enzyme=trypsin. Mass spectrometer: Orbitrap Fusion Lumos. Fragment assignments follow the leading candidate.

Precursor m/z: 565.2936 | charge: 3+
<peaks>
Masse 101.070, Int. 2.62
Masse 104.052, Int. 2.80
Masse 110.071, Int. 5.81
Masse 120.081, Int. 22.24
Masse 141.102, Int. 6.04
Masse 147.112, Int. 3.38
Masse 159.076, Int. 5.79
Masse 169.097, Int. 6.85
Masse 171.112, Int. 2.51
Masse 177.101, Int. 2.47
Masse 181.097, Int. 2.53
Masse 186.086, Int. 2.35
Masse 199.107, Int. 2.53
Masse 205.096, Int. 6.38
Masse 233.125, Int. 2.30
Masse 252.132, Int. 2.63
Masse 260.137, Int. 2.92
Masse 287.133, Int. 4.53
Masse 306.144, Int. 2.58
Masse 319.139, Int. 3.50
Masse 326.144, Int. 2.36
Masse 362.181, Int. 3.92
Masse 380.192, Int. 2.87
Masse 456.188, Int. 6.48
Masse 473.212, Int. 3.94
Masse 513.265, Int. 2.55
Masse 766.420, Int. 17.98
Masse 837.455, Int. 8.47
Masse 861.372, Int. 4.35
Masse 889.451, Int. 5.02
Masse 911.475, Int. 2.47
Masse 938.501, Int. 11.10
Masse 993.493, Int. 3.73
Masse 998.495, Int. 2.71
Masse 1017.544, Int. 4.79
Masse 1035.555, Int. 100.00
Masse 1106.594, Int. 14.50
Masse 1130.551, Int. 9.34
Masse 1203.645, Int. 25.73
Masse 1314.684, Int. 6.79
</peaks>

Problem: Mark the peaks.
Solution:
  1035.555 y10
  1203.645 y12
  120.081 imm. F
  766.420 y7
  1106.594 y11
  938.501 y9
  837.455 y8
  169.097 PA internal
  1314.684 y13-NH3
  205.096 b2
  141.102 PA-CO internal
  159.076 GT internal
  1017.544 y10-H2O
  287.133 TGQ internal
  473.212 b5-H2O
  147.112 y1
  252.132 PPG internal
  101.070 imm. Q
  306.144 b3
  513.265 y5
  199.107 PT internal
  181.097 PT-H2O internal
  171.112 PT-CO internal
  177.101 a2
  186.086 GQ internal

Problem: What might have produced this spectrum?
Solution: FGTGQPAPTAPRPPGDK
Probability correct: 99%

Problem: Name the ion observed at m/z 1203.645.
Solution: The identity of the m/z 1203.645 peak is y12: the last 12 residues (PAPTAPRPPGDK), charge 1+.